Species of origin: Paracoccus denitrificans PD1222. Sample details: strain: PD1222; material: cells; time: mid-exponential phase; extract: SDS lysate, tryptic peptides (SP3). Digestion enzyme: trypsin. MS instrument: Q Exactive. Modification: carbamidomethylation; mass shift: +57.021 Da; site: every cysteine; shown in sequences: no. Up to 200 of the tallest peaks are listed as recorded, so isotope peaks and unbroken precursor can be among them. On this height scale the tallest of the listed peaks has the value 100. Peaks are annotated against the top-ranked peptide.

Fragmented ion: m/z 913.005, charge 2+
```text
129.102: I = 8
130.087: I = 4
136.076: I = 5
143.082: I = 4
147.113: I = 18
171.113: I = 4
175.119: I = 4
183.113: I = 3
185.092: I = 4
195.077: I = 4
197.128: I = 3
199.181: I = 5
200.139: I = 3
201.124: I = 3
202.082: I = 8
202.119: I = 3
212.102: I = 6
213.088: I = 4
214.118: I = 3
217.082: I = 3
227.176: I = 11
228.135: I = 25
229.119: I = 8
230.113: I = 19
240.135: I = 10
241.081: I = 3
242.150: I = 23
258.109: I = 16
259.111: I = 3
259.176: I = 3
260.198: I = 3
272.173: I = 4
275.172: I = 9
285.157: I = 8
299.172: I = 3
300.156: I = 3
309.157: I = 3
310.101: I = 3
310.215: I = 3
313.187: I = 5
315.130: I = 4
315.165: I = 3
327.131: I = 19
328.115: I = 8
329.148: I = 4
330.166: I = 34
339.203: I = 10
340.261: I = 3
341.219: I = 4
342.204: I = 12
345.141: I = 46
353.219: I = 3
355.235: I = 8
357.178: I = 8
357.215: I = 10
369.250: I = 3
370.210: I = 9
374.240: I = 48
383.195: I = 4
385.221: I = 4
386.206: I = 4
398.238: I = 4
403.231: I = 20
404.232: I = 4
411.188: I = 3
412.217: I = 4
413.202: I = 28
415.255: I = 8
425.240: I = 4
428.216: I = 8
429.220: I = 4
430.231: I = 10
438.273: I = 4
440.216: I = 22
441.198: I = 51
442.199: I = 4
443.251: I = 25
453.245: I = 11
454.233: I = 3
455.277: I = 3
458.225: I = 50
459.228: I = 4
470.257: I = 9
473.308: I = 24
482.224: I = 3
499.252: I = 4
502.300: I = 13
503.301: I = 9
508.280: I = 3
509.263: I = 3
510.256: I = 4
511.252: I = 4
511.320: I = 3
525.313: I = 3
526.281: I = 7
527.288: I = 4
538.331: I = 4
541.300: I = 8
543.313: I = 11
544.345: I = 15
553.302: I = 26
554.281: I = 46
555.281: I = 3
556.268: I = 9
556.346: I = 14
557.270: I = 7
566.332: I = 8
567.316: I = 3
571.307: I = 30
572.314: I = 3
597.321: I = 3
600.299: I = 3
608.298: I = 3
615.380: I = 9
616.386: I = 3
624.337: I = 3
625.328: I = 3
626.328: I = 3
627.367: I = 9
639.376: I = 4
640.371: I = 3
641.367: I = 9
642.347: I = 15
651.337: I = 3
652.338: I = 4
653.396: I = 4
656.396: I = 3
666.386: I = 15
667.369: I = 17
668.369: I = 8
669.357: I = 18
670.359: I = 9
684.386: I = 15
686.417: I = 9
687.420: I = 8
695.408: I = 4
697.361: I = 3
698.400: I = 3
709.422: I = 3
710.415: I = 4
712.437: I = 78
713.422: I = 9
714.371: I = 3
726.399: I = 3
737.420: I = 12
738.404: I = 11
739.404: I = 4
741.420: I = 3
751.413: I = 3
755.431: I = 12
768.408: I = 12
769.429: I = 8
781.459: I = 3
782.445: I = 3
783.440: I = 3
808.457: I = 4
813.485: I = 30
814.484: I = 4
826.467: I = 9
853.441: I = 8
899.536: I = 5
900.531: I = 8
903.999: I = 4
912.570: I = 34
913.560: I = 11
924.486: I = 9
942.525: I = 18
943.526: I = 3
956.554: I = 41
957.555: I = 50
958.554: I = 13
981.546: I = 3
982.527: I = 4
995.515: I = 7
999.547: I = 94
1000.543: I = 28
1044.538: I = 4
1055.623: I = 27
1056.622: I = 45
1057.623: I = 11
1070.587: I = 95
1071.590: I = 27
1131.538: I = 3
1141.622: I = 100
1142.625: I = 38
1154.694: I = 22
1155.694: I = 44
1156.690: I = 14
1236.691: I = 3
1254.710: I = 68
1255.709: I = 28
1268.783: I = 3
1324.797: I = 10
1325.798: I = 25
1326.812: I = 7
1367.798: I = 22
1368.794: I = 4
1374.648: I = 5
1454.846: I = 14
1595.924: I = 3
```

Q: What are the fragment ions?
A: 147.113 (y1+ +K); 260.198 (y2+ +I); 374.240 (y3+ +N); 473.308 (y4+ +V); 544.345 (y5+ +A); 615.380 (y6+ +A); 712.437 (y7+ +P); 813.485 (y8+ +T); 942.525 (y9+ +E); 999.547 (y10+ +G); 1070.587 (y11+ +A); 1141.622 (y12+ +A); 1254.710 (y13+ +L); 1367.798 (y14+ +L); 230.113 (b2+ +QT); 345.141 (b3+ +D); 458.225 (b4+ +L); 571.307 (b5+ +L); 684.386 (b6+ +L); 755.431 (b7+ +A); 826.467 (b8+ +A); 129.102 (y1-H2O+); 130.087 (y1-NH3+); 357.215 (y3-NH3+); 695.408 (y7-NH3+); 981.546 (y10-H2O+); 982.527 (y10-NH3+); 1236.691 (y13-H2O+); 212.102 (b2-H2O+); 213.088 (b2-NH3+); 327.131 (b3-H2O+); 328.115 (b3-NH3+); 440.216 (b4-H2O+); 441.198 (b4-NH3+); 553.302 (b5-H2O+); 554.281 (b5-NH3+); 666.386 (b6-H2O+); 667.369 (b6-NH3+); 737.420 (b7-H2O+); 738.404 (b7-NH3+); 808.457 (b8-H2O+); 202.119 (a2+); 430.231 (a4+); 543.313 (a5+); 656.396 (a6+); 903.999 (parent-H2O++); 143.082 (int. AA); 171.113 (int. AV); 199.181 (int. LL-CO); 200.139 (int. NI-CO); 201.124 (int. DL-CO); 214.118 (int. VN); 217.082 (int. TD); 227.176 (int. LL); 228.135 (int. NI); 229.119 (int. DL); 240.135 (int. PAA); 242.150 (int. AAV); 258.109 (int. AGE); 285.157 (int. AVN); 313.187 (int. LAAG); 329.148 (int. AAGE); 330.166 (int. TDL); 339.203 (int. PAAV); 340.261 (int. LLL); 342.204 (int. DLL); 369.250 (int. LLAA); 398.238 (int. AVNI); 443.251 (int. TDLL); 453.245 (int. PAAVN); 566.332 (int. PAAVNI); 259.111 (int. AGE 13C); 442.199 (b4-NH3+ 13C); 459.228 (b4+ 13C); 555.281 (b5-NH3+ 13C); 572.314 (b5+ 13C); 616.386 (y6+ 13C); 668.369 (b6-NH3+ 13C); 739.404 (b7-NH3+ 13C); 814.484 (y8+ 13C); 943.526 (y9+ 13C); 1000.543 (y10+ 13C); 1071.590 (y11+ 13C); 1142.625 (y12+ 13C); 1255.709 (y13+ 13C); 1368.794 (y14+ 13C)

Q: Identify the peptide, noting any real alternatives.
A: QTDLLLAAGETPAAVNIK (secure)

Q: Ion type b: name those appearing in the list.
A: b2, b3, b4, b5, b6, b7 and b8.

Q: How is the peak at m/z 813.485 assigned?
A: Identity of m/z 813.485: y8+ - the last 8 residues (TPAAVNIK), charge 1+.